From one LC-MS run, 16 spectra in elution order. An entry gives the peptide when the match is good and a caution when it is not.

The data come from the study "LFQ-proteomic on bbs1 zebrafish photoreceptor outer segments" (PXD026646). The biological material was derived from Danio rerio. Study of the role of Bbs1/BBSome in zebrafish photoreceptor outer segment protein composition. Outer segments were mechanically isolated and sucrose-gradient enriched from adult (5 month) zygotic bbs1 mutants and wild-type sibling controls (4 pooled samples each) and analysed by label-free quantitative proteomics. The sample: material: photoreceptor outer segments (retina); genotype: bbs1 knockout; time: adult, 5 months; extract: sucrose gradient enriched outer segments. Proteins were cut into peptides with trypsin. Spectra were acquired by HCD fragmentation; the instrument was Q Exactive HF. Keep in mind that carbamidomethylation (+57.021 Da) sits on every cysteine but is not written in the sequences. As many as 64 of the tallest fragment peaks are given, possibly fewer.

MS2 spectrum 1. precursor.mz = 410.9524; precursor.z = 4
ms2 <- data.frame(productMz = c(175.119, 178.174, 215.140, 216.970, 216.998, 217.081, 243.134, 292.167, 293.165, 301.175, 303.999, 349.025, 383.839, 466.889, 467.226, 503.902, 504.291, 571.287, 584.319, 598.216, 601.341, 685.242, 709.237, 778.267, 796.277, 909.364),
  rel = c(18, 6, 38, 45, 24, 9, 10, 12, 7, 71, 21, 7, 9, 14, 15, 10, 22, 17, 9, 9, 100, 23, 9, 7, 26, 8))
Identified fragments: y1 +R 175.119 | y4 +SNK 504.291 | y5 +P 601.341 | y5++ 301.175 | y12+++ 466.889 | b2 +LE 243.134 | y5-NH3 584.319 | y5-H2O++ 292.167 | b8-H2O 909.364 | a2 215.140 | internal ES 217.081 | internal HESI 467.226
First choice: LESEDHESIPSNKR
Posterior probability: 0.90
Other contenders: nothing close

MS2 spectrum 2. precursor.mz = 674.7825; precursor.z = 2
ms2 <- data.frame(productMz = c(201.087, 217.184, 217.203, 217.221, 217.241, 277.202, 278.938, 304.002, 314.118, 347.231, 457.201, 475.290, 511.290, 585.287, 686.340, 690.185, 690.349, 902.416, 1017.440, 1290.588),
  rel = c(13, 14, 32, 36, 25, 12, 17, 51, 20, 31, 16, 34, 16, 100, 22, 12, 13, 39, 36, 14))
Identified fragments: y5 585.287 | y6 +T 686.340 | y8 +SE 902.416 | y9 +D 1017.440 | b2 +EA 201.087 | b3-H2O 314.118
First choice: EAMDSETPPDEK
Posterior probability: 0.90
Other contenders: nothing close

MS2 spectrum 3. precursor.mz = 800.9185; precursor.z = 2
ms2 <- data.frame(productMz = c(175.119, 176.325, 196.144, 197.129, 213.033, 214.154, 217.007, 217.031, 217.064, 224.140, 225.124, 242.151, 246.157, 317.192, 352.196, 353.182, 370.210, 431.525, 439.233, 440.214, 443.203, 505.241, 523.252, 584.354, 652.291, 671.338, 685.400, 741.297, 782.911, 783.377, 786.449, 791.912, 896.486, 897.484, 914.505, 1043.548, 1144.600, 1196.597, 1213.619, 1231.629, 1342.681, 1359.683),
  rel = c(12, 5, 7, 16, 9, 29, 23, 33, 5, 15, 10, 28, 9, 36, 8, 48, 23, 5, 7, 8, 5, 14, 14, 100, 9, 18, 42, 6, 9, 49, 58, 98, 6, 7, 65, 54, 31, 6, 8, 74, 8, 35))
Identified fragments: y1 +R 175.119 | y2 +A 246.157 | y3 +A 317.192 | y6 +PAV 584.354 | y7 +T 685.400 | y8 +T 786.449 | y9 +Q 914.505 | y10 +E 1043.548 | y11 +T 1144.600 | y12 +S 1231.629 | y13 +Q 1359.683 | b2 +QL 242.151 | b3 +Q 370.210 | y9-H2O 896.486 | y9-NH3 897.484 | y12-H2O 1213.619 | y13-H2O++ 671.338 | b2-H2O 224.140 | b2-NH3 225.124 | b3-H2O 352.196 | b3-NH3 353.182 | b4-H2O 439.233 | b4-NH3 440.214 | a2 214.154 | precursor-H2O++ 791.912
First choice: QLQSTEQTTPAVAAR
Posterior probability: 0.99
Other contenders: nothing close

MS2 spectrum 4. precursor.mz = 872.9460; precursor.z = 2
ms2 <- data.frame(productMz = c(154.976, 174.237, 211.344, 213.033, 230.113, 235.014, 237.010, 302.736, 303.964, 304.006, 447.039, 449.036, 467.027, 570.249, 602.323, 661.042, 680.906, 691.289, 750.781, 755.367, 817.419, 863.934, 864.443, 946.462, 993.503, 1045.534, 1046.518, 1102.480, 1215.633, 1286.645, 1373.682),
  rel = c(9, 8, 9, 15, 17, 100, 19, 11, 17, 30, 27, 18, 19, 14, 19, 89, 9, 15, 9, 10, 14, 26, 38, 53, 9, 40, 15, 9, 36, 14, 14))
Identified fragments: y6 602.323 | y8 +QS 817.419 | y9 +E 946.462 | y10 +V 1045.534 | y12 +GL 1215.633 | y13 +A 1286.645 | y14 +S 1373.682 | b2 +QT 230.113 | b7-NH3 570.249 | precursor-H2O++ 863.934 | precursor-NH3++ 864.443
First choice: QTAASAGLVEQSPATASR
Posterior probability: 0.90
Other contenders: nothing close

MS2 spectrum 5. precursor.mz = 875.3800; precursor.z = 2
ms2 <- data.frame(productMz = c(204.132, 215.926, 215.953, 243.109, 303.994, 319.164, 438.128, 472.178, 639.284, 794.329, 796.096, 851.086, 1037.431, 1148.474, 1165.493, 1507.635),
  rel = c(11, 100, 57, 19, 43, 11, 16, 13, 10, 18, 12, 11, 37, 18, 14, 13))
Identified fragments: y2 +GK 204.132 | y3 +D 319.164 | y7 794.329 | y9 +GW 1037.431 | y10 +Q 1165.493 | y13 +DNL 1507.635 | b2 +NQ 243.109 | b4 +DN 472.178 | y10-NH3 1148.474
First choice: NQDNLQGWNTEMDGK
Posterior probability: 0.99
Other contenders: nothing close

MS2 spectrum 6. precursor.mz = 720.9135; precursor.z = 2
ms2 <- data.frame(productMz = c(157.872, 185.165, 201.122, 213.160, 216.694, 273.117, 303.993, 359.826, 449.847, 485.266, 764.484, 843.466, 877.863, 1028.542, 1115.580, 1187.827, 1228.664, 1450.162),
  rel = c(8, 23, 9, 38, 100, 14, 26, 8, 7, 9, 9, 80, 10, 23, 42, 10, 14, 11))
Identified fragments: y8 843.466 | y11 +GGA 1028.542 | y12 +S 1115.580 | y13 +L 1228.664 | b2 +VL 213.160 | a2 185.165 | internal LS 201.122 | internal SGGA 273.117
First choice: VLLSGGAPLSAATQR
Posterior probability: 0.90
Other contenders: nothing close

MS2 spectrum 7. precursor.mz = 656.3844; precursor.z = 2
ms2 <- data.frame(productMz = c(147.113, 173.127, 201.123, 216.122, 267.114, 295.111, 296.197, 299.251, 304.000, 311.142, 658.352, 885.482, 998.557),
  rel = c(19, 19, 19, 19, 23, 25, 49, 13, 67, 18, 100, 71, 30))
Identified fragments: y1 +K 147.113 | y6 658.352 | y8 +NL 885.482 | y9 +I 998.557 | b2 +VT 201.123 | b3-H2O 296.197 | a2 173.127
First choice: VTIINLPTNAQK
Posterior probability: 0.90
Other contenders: nothing close

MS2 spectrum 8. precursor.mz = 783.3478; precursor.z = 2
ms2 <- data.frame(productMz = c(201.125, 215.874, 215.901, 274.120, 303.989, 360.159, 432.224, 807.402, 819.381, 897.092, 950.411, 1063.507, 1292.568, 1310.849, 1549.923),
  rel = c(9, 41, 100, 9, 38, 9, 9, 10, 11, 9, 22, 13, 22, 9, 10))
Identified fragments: y3 +QER 432.224 | y6 +NCL 819.381 | y7 +M 950.411 | y8 +L 1063.507 | y10 +ND 1292.568 | b2 +LC 274.120 | internal DLM 360.159
First choice: LCNDLMNCLQER
Posterior probability: 0.90
Other contenders: nothing close

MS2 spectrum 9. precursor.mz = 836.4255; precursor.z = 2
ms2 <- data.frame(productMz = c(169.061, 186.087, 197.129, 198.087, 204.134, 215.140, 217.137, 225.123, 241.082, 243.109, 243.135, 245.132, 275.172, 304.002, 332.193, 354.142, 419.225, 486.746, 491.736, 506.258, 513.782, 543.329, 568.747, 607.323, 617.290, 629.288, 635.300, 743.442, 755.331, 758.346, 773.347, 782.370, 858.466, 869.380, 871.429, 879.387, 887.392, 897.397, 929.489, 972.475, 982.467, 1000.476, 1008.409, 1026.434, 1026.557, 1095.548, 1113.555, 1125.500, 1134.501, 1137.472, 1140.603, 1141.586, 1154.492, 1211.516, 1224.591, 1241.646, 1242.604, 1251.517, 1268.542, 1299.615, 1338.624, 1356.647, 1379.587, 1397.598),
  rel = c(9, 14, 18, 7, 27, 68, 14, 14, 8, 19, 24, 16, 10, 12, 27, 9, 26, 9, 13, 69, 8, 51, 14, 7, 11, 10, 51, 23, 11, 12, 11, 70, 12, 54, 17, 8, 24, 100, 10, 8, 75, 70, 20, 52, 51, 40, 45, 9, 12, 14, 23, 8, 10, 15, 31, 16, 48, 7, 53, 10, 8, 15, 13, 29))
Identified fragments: y5 543.329 | y7 +SL 743.442 | y8 +D 858.466 | y10 +PA 1026.557 | y10++ 513.782 | y11 +N 1140.603 | y12 +T 1241.646 | b2 +ML 245.132 | a2 217.137
First choice: MLGETNPADSLPGTIR
Posterior probability: 0.90
Other contenders: nothing close

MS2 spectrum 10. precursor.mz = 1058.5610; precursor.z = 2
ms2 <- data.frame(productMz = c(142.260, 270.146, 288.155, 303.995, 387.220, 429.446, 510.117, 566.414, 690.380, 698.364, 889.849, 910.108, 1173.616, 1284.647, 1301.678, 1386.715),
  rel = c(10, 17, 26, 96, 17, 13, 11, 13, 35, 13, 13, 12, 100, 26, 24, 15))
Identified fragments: y11 1173.616 | y12 +Q 1301.678 | b3 +SSL 288.155 | b4 +V 387.220 | y12-NH3 1284.647 | b3-H2O 270.146 | b7-H2O 698.364
First choice: SSLVLDTVQPITQTEATQGK
Posterior probability: 0.60
Other contenders: something else (confidence 0.40)

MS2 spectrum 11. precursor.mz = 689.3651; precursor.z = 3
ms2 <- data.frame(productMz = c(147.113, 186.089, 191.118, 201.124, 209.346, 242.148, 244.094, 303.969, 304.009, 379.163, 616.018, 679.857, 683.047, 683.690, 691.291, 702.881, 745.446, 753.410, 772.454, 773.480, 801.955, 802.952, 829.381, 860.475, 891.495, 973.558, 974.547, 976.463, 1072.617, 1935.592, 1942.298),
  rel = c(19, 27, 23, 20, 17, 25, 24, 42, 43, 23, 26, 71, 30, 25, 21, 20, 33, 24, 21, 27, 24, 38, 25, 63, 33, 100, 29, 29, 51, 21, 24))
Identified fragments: y1 +K 147.113 | y6 745.446 | y7 +D 860.475 | y8 +I 973.558 | y9 +V 1072.617 | y12++ +GQF 702.881 | y13++ +T 753.410 | b8-H2O 829.381 | b9-H2O 976.463 | precursor-NH3+++ 683.690
First choice: QPTSFTGQFVIDEDILKK
Posterior probability: 0.90
Other contenders: nothing close

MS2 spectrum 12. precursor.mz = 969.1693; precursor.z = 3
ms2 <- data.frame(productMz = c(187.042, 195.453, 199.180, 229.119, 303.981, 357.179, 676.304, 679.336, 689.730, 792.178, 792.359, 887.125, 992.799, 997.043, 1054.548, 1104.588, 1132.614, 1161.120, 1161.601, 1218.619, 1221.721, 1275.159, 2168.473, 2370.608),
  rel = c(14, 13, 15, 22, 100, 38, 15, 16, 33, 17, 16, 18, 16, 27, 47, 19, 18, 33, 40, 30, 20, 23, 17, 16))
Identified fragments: y20++ 997.043 | y21++ +D 1054.548 | y23++ +GV 1132.614 | y24++ +G 1161.120 | y25++ +D 1218.619 | y26++ +L 1275.159 | b2 +VE 229.119 | b3 +Q 357.179
First choice: VEQLDGGVDSQDVSAALGVDHQLVVGAVK
Posterior probability: 0.90
Other contenders: nothing close

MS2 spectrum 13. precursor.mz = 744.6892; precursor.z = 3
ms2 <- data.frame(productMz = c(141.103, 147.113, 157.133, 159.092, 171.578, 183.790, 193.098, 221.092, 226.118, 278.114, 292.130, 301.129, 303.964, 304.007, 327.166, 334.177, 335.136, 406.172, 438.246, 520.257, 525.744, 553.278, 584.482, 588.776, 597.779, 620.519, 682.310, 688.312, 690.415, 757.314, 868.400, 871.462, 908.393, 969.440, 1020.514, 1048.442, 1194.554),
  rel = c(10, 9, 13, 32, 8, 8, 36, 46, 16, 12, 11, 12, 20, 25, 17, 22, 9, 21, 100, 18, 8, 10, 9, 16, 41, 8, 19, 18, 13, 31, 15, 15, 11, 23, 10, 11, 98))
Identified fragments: y1 +K 147.113 | y4 +PGH 438.246 | y5 +D 553.278 | y6 +E 682.310 | y7 +W 868.400 | y8 +T 969.440 | y10 +PQ 1194.554 | y10++ 597.779 | b2 +GY 221.092 | b3 +I 334.177 | b4 +W 520.257 | y10-H2O++ 588.776 | b8-NH3 908.393 | a2 193.098 | internal PQ 226.118 | internal NY 278.114 | internal YGA 292.130 | internal WN 301.129 | internal PQT 327.166 | internal NYG 335.136 | internal NYGA 406.172 | internal PQTWED 757.314 | Imm-W 159.092
First choice: GYIWNYGAIPQTWEDPGHK
Posterior probability: 0.99
Other contenders: nothing close

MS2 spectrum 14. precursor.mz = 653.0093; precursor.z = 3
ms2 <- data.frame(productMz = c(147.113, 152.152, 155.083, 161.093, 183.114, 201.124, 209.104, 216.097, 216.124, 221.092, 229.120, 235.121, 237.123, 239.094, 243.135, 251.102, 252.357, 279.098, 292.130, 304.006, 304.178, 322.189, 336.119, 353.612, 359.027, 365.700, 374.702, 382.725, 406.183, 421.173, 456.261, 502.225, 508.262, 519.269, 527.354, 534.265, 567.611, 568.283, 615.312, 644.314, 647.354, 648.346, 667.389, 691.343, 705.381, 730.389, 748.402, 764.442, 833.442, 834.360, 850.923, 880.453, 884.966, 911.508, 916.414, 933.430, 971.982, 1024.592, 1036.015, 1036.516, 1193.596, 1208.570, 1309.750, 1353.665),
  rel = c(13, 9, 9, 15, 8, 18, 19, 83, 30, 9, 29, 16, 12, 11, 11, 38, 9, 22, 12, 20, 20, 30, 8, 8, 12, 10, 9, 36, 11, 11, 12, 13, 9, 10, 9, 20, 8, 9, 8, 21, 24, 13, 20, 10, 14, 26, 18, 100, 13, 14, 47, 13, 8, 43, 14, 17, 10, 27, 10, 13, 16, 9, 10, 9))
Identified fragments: y1 +K 147.113 | y7 667.389 | y8 +P 764.442 | y8++ 382.725 | y9 +F 911.508 | y9++ 456.261 | y10 +I 1024.592 | y18+++ 615.312 | b2 +LD 229.120 | b8 834.360 | b9 +V 933.430 | b11 +IF 1193.596 | b9-NH3 916.414 | a2 201.124 | internal PGGHG 406.183 | internal SFDA 421.173 | internal PGGHGI 519.269
First choice: LDANSFDAVIFPGGHGIVK
Posterior probability: 0.90
Other contenders: nothing close
Further peaks fit a co-eluting peptide: HALPDLTYDYGALEPHICAEIMQLHHSK (5+, m/z 652.72): b2 209.104 | b3 322.189 | y4 508.262 | b5 534.265 | b6 647.354 | b7 748.402

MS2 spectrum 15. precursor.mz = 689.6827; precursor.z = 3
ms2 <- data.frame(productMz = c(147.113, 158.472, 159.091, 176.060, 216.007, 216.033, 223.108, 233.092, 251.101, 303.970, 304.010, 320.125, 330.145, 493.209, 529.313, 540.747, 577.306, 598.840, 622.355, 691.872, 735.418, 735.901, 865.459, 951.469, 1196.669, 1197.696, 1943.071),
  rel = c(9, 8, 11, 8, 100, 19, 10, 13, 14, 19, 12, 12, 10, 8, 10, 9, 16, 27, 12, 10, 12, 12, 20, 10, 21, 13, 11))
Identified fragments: y1 +K 147.113 | y5 622.355 | y10 1196.669 | y10++ 598.840 | y11++ +W 691.872 | y14++ +PYS 865.459 | y14+++ 577.306 | b2 +YS 251.101 | b2-H2O 233.092 | b3-H2O 320.125 | a2 223.108 | Imm-W 159.091
First choice: YSSPYSWPLNHILAYQK
Posterior probability: 0.90
Other contenders: nothing close

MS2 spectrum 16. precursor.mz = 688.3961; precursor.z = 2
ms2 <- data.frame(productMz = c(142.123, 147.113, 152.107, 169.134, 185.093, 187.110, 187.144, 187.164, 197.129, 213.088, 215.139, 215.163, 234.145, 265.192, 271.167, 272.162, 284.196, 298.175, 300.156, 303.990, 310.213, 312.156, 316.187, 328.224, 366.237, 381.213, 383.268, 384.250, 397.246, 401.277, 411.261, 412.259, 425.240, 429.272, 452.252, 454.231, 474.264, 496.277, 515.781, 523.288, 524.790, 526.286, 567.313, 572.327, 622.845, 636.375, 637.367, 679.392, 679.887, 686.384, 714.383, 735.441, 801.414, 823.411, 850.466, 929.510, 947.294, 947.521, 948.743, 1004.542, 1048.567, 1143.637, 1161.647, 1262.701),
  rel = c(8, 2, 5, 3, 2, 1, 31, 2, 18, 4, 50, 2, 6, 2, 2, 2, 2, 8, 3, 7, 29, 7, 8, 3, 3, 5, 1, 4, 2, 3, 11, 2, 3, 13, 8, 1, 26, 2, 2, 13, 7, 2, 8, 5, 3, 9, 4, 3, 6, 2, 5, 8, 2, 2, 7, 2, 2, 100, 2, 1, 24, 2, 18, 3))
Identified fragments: y1 +K 147.113 | y2 +S 234.145 | y3 +F 381.213 | y4 +A 452.252 | y5 +A 523.288 | y6 +I 636.375 | y7 +V 735.441 | y8 +D 850.466 | y9 +P 947.521 | y9++ 474.264 | y10 +T 1048.567 | y10++ 524.790 | y11 +L 1161.647 | y12 +T 1262.701 | b2 +LT 215.139 | b3 +L 328.224 | b4 +T 429.272 | y9-H2O 929.510 | y10-H2O++ 515.781 | y11-H2O 1143.637 | y11-H2O++ 572.327 | y12-H2O++ 622.845 | b2-H2O 197.129 | b3-H2O 310.213 | b4-H2O 411.261 | a2 187.144 | a4 401.277 | precursor-H2O++ 679.392 | precursor-NH3++ 679.887 | internal PD-CO 185.093 | internal PD 213.088 | internal VIA 284.196 | internal TLT-H2O 298.175 | internal PDV 312.156 | internal TLT 316.187 | internal PDVI 425.240 | internal PDVIA 496.277 | internal PDVIAA 567.313
First choice: LTLTPDVIAAFSK
Posterior probability: 0.99
Other contenders: nothing close